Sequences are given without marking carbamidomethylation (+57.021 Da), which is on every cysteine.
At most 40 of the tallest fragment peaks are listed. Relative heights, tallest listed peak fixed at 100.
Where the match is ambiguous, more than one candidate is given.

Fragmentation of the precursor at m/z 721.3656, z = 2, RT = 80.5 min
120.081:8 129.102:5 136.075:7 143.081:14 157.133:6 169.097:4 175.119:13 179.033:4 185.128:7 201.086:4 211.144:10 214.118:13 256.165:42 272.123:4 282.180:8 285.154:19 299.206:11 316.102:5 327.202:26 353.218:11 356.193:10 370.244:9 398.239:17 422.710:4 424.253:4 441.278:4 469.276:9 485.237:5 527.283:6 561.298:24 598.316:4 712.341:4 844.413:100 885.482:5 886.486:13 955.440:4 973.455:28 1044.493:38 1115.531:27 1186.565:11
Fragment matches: y1 +R = 175.12 | y5 = 561.30 | y8 +PAD = 844.41 | y8 2+ = 422.71 | y9 +E = 973.46 | y10 +A = 1044.49 | y11 +A = 1115.53 | y12 +A = 1186.57 | b2 +AA = 143.08 | b3 +L = 256.17 | b4 +A = 327.20 | b5 +A = 398.24 | b6 +A = 469.28 | b7 +E = 598.32 | y9-H2O = 955.44 | a4 = 299.21 | a5 = 370.24 | a6 = 441.28 | int(AL-CO) = 157.13 | int(PA) = 169.10 | int(AL) = 185.13 | int(AE) = 201.09 | int(AAA) = 214.12 | int(AAE) = 272.12
Hits:
* AALAAAEPADSGLER (very high, 99%)
Mods: none; Bond coverage: 8 of 14; Protein match: Protein HGH1 homolog (HGH1, Q9BTY7); Position in protein: 143-157; Species: Homo sapiens; Stretches of unproven order: P8-D10, S11-E14

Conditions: Material from Homo sapiens was analysed. Conditions of this sample: material: colorectal tissue, microdissected cells (FFPE); clinical group: normal mucosa. Fragmented by HCD.